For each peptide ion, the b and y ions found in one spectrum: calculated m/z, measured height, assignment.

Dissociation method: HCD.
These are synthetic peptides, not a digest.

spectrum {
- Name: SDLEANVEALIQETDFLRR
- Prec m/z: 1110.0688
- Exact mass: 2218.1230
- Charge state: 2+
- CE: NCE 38
 mass/charge  abundance %   Annotation
     175.119          100           y1
     203.066           20           b2
     316.150           41           b3
     445.193           28           b4
     516.230           31           b5
     591.373           73           y4
     630.273           17           b6
     681.380           52        y11++
     729.341           25           b7
     807.447           20           y6
     852.457           21        y14++
     887.976           54        y15++
     929.421           17           b9
     936.490           13           y7
     952.497           16        y16++
    1009.039           98        y17++
    1064.548           16           y8
}

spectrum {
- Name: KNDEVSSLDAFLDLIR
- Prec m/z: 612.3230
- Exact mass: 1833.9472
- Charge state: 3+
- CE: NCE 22
 mass/charge  abundance %   Annotation
     175.119           14           y1
     288.203           15           y2
     315.203            9         y5++
     380.677            2         b7++
     388.737           23         y6++
     401.287           15           y3
     424.255            8         y7++
     437.219            5         b8++
     481.769            5         y8++
     487.215            5           b4
     494.733           33         b9++
     516.314           89           y4
     530.251           39        b10++
     538.311            4         y9++
     586.283           27           b5
     603.786           21        b11++
     625.343            2        y11++
     629.398          100           y5
     660.328            8        b12++
     673.315           10           b6
     717.841            8        b13++
     760.347           25           b7
     774.383            4        b14++
     776.466           55           y6
     830.925            1        b15++
     847.504           21           y7
     873.431           10           b8
     962.531           28           y8
     988.458           19           b9
    1059.495           29          b10
    1075.615            2           y9
    1206.564           11          b11
}

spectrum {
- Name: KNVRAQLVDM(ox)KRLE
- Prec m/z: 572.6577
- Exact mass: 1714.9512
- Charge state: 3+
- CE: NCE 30
 mass/charge  abundance %   Annotation
     148.060           44           y1
     243.145            1           b2
     261.145          100           y2
     346.692           42         y5++
     349.209           13         b6++
     404.205           14         y6++
     405.751           38         b7++
     417.246           11           y3
     453.739            7         y7++
     455.285           28         b8++
     510.281            4         y8++
     512.799           21         b9++
     545.341           18           y4
     586.316            4        b10++
     687.880            4        y11++
     692.376           18           y5
     697.410           11           b6
     728.414            4        b12++
     737.414           21        y12++
     794.435           86        y13++
     807.403           52           y6
     810.494           21           b7
     906.471           15           y7
     909.563            7           b8
    1024.590           17           b9
}

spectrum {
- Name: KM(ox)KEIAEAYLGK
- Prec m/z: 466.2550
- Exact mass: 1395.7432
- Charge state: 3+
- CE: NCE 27
 mass/charge  abundance %   Annotation
     147.113           18           y1
     204.134           47           y2
     240.644            4         y4++
     267.141            6         b4++
     276.138            7           b2
     276.163            2         y5++
     317.218           37           y3
     323.683           26         b5++
     340.684            2         y6++
     359.202           20         b6++
     376.203            8         y7++
     404.233            5           b3
     423.723           18         b7++
     432.745            3         y8++
     459.242           22         b8++
     480.282           49           y4
     533.275           14           b4
     540.773           18         b9++
     551.319          100           y5
     561.314            8        y10++
     597.315            6        b10++
     625.826            6        b11++
     634.831           31        y11++
     646.359           13           b5
     680.361          100           y6
     717.396            8           b6
     751.398           72           y7
     846.439            4           b7
     864.483            7           y8
     917.476            5           b8
     993.525            4           y9
    1080.539            5           b9
}

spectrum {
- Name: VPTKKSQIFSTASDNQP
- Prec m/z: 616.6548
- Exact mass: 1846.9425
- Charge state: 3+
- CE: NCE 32
 mass/charge  abundance %   Annotation
     116.071          100           y1
     197.128            9           b2
     244.129            3           y2
     426.271            4           b4
     515.308            5         b9++
     558.824            5        b10++
     609.348           11        b11++
     644.867           22        b12++
     688.383           10        b13++
     745.896           43        b14++
     802.918           22        b15++
     866.947           16        b16++
     882.541           10           b8
    1029.609            6           b9
    1217.689            3          b11
}